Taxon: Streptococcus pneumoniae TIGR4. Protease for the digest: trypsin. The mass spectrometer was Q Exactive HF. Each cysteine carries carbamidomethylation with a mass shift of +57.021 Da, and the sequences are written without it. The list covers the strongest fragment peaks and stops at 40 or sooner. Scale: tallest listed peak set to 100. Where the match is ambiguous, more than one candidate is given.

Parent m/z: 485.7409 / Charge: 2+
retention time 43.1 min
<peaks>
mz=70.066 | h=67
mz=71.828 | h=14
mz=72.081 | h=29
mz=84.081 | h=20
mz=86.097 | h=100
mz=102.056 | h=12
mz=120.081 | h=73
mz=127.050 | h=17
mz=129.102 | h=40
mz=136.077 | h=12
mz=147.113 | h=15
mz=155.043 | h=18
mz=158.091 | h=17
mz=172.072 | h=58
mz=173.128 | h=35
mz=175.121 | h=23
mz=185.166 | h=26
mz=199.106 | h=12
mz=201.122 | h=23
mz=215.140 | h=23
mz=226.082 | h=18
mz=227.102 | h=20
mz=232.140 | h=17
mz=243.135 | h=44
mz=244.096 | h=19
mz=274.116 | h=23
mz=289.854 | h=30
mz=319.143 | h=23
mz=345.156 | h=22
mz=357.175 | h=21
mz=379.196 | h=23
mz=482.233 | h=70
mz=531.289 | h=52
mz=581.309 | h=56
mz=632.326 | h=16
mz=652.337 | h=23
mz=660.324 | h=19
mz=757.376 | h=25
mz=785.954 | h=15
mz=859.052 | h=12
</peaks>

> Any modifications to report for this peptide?
The answer is no.

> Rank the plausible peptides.
GNFAVYGSR
Confidence: 99%

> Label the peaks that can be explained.
immonium V = 72.081 | immonium F = 120.081 | immonium Y = 136.077 | b2-NH3 = 155.043 | y1-NH3 = 158.091 | b2 = 172.072 | y1 = 175.121 | b3 = 319.143 | y4 = 482.233 | y5 = 581.309 | y6 = 652.337

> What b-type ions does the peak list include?
b2 and b3.